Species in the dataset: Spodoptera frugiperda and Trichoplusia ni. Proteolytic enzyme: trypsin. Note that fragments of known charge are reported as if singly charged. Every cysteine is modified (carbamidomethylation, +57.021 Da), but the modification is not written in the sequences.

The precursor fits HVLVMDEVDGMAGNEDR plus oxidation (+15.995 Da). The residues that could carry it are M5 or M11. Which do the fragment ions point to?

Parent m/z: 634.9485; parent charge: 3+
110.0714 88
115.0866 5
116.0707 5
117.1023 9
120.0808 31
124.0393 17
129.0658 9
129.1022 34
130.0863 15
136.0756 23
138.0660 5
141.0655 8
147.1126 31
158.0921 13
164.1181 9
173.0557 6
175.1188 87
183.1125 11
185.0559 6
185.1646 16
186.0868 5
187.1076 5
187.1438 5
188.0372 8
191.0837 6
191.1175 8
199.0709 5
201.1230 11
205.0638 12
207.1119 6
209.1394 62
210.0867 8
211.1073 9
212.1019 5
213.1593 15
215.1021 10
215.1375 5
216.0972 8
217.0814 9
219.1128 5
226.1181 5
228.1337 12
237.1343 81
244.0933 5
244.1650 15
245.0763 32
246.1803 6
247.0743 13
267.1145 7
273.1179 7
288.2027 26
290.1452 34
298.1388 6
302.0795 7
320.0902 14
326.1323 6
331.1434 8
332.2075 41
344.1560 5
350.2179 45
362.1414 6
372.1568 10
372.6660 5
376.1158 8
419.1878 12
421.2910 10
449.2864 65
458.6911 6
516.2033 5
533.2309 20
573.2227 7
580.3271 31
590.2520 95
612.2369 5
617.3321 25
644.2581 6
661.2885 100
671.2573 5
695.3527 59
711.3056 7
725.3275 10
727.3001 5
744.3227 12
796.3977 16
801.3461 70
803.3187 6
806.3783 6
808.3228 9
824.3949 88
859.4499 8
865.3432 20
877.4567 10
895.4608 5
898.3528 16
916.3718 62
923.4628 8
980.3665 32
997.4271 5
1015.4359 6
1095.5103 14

HVLVMDEVDGM[+15.9949]AGNEDR, modified at M11. When tested against b6 at 695.3527, b7 at 824.3949 and y9 at 980.3665, the placement at M11 holds and the placement at M5 does not.

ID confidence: 0.99
Assigned peaks: [(110.0714, "Imm-H"), (129.0658, "internal AG"), (158.0921, "y1-17"), (173.0557, "internal DG"), (175.1188, "y1"), (185.1646, "internal VL-28"), (187.1076, "internal VD-28"), (205.0638, "internal GM[+15.9949]"), (209.1394, "a2"), (213.1593, "internal VL"), (215.1021, "internal VD"), (216.0972, "internal NE-28"), (217.0814, "internal DE-28"), (237.1343, "b2"), (244.0933, "internal NE"), (245.0763, "internal DE"), (247.0743, "internal MD"), (273.1179, "y2-17"), (290.1452, "y2"), (320.0902, "internal DGM[+15.9949]"), (332.2075, "b3-18"), (350.2179, "b3"), (376.1158, "internal MDE"), (419.1878, "y3"), (421.2910, "a4"), (449.2864, "b4"), (516.2033, "y4-17"), (533.2309, "y4"), (573.2227, "y5-17"), (580.3271, "b5"), (590.2520, "y5"), (644.2581, "y6-17"), (661.2885, "y6"), (695.3527, "b6"), (744.3227, "y7-64"), (796.3977, "a7"), (801.3461, "y8-64"), (806.3783, "b7-18"), (808.3228, "y7"), (824.3949, "b7"), (865.3432, "y8"), (916.3718, "y9-64"), (923.4628, "b8"), (980.3665, "y9"), (1015.4359, "y10-64"), (1095.5103, "b10")]